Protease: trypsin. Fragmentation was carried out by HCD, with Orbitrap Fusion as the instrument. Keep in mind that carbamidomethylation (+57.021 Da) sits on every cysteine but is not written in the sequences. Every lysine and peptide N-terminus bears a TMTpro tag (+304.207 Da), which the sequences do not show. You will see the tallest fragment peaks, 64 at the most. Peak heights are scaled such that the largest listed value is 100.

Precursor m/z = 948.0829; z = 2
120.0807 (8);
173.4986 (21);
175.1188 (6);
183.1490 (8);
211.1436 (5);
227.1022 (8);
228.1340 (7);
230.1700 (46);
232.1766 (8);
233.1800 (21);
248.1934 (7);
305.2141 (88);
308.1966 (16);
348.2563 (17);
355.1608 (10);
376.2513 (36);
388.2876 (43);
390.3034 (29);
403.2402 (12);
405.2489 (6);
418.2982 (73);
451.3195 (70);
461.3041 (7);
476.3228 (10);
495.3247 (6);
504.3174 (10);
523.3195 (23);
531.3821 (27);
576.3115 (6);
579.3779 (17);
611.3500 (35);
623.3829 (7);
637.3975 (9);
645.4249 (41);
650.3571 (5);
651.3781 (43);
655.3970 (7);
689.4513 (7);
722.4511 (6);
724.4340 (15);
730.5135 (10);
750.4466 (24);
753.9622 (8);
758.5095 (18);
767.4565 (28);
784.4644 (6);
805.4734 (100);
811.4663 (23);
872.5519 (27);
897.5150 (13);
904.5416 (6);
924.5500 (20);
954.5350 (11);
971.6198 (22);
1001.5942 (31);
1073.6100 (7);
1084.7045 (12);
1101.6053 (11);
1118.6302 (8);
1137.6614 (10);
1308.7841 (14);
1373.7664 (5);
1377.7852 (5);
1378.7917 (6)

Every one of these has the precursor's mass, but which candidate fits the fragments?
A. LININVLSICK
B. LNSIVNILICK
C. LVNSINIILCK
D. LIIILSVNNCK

It's A: LININVLSICK.

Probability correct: 99%
Fragment assignments:
y1: 451.3195
y2: 611.3500
y3: 724.4340
y4: 811.4663
y5: 924.5500
y7: 1137.6614
b1: 418.2982
b2: 531.3821
b3: 645.4249
b4: 758.5095
b5: 872.5519
b6: 971.6198
b7: 1084.7045
a1: 390.3034
a4: 730.5135
tag ion: 305.2141